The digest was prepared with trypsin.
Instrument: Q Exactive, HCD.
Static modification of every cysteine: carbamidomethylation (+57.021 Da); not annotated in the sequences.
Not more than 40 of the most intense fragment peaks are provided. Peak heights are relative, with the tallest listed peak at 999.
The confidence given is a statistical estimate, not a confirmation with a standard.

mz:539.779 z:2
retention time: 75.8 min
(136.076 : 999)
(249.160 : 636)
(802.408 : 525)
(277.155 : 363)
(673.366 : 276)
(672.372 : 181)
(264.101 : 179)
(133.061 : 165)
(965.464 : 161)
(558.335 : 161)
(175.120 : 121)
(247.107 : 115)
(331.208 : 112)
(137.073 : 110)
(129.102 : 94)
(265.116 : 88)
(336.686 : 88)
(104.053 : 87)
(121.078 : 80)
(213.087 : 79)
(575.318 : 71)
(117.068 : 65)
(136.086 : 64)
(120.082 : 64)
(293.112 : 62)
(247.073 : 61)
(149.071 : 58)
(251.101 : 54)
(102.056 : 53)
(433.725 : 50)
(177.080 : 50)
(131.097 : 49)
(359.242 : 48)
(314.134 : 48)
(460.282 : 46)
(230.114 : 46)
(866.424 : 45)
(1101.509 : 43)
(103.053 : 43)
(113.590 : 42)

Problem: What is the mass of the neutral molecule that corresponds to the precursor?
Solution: 1077.543 Da, the result of (m/z minus 1.00728) times 2.

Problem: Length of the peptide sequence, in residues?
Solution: It contains 9 residues.

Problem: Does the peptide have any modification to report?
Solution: None to report.

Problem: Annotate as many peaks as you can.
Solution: imm. Y at 136.076; a2 at 249.160; y7 at 802.408; b2 at 277.155; y6 at 673.366; y8 at 965.464; y5 at 558.335; y1 at 175.120; y3 at 331.208; internal YE-CO at 265.116; internal YE at 293.112; imm. E at 102.056

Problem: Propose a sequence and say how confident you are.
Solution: LYEDQVGVR
Confidence: 99%

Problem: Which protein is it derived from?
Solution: ER membrane protein complex subunit 1 (LOC112276735, A9SFI2), residues 27 to 35.

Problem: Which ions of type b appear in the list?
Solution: b2.